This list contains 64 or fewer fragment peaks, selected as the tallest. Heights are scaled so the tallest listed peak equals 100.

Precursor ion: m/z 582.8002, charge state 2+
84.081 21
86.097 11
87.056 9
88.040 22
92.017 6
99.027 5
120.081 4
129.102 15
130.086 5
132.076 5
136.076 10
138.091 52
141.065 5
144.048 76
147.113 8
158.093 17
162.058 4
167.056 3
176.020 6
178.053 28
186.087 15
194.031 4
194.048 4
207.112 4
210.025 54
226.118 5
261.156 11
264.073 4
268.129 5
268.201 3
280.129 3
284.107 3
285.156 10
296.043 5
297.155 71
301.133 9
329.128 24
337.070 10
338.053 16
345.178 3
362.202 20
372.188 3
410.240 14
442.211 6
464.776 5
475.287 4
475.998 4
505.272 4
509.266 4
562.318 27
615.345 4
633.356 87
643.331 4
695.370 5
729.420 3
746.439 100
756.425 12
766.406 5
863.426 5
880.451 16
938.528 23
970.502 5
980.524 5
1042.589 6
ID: NAVNASVFNTK, 90%
Modifications: none
Error: -6.6 ppm
Backbone bonds with an ion: 7 of 10
Organism: Flavobacterium johnsoniae
Ions assigned: {"Imm-K-NH3": 84.081, "y(3)": 362.202, "a(2)": 158.093, "y(8)": 880.451, "y(1)-H2O": 129.102, "b(2)": 186.087, "b(3)": 285.156, "a(1)": 87.056, "y(1)": 147.113, "y(8)-NH3": 863.426, "y(1)-NH3": 130.086, "y(6)": 695.370, "b(3)-NH3": 268.129, "y(7)": 766.406, "y(4)": 509.266, "Imm-F": 120.081, "y(3)-NH3": 345.178}

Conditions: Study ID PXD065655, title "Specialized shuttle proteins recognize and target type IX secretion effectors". The sample material stems from Flavobacterium johnsoniae. Sample conditions: strain: CJ1827 (streptomycin-resistant derivative of ATCC 17061); material: cell lysate; medium: Casitone Yeast Extract (CYE); extract: anti-GFP co-immunoprecipitation after DSSO cross-linking. Proteolytic enzyme: trypsin. Source instrument: Q Exactive Plus. Peaks come from MaxQuant's processed lists, in which most multiply charged fragments are given as 1+.